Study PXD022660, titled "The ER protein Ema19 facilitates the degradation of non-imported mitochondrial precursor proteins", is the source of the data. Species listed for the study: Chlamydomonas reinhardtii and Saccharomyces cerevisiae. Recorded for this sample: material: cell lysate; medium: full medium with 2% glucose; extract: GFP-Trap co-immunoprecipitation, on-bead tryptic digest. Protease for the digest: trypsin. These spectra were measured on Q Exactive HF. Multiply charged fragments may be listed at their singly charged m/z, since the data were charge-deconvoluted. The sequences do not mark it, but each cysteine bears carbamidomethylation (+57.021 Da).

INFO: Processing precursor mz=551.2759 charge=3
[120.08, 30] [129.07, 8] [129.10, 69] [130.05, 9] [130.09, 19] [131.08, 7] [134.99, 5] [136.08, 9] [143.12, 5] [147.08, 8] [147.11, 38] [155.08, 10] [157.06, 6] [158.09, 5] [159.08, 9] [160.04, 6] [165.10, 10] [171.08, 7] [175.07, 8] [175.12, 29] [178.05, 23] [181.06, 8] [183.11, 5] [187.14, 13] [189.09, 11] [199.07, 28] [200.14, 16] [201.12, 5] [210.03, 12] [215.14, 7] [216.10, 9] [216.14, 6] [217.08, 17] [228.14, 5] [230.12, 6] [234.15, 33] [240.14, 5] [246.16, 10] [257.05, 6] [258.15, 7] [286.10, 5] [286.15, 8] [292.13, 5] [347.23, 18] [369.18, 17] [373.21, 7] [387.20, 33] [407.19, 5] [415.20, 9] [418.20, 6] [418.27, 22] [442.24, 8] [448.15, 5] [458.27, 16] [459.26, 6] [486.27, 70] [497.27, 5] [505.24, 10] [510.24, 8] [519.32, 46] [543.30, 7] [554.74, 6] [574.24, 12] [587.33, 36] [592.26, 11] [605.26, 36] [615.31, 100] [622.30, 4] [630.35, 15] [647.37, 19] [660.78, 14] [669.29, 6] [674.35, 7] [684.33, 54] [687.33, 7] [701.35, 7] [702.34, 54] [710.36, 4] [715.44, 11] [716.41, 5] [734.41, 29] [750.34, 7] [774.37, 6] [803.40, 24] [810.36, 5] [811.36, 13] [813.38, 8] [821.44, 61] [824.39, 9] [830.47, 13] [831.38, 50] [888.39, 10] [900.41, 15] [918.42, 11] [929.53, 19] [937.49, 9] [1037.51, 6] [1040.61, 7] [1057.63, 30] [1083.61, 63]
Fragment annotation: b5 615.31; b4 486.27; y1-18 129.10; y8 821.44; b6-18 684.33; b6 702.34; b7 831.38; y5 519.32; y1 147.11; y2 234.15; b3 387.20; y7 734.41; ES-18 internal 199.07; a7 803.40; y4 418.27; y6 647.37; y1-17 130.09; y3 347.23; ES internal 217.08; a4 458.27; b8-18 900.41; y6-17 630.35; b8 918.42; ES-28 internal 189.09; SQ internal 216.10; SS-28 internal 147.08; b2 286.15; SS internal 175.07; b7-18 813.38; TALS internal 373.21; a6 674.35; y10 1037.51; QT internal 230.12; y2-18 216.14; SS-18 internal 157.06; y4-17^2 201.12; b7-18^2 407.19
Top hit: RETVESESSQTALSK
Est. probability: 99%
PTMs: none; Theoretical neutral mass: 1650.8061 Da; Precursor mass error: -0.1 ppm; Protein match: Elongation factor 2 (EFT1, P32324); Peptide ends: one end was not made by the enzyme